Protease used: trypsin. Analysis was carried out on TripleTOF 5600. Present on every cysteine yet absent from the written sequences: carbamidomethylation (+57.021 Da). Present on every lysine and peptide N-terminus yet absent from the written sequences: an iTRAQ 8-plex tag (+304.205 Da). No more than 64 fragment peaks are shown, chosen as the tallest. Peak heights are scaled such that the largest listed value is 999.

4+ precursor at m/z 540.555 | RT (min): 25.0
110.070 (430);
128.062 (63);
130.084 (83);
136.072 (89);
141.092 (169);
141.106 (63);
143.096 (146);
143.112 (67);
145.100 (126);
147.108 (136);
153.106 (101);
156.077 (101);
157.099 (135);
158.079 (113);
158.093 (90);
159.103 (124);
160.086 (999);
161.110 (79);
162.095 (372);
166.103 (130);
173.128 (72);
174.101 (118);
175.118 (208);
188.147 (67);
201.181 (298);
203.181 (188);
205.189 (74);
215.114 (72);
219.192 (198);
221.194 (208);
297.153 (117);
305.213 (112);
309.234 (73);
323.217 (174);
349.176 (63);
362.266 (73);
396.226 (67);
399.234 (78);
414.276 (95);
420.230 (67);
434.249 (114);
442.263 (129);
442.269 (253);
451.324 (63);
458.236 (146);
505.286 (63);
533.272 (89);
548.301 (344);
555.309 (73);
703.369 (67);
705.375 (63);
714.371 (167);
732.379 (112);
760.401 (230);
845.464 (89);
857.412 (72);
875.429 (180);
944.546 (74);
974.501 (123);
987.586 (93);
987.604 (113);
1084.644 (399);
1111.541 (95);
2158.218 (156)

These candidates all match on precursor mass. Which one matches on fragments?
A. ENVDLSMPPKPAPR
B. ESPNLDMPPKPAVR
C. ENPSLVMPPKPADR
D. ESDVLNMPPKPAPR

Best fit: C

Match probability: 0.99
Fragment assignments:
1084.644: y7
548.301: b2
175.118: y1
714.371: b4-H2O
458.236: y4
434.249: b1
305.213: tag ion
732.379: b4
987.586: y6
158.093: y1-NH3
845.464: b5
944.546: b6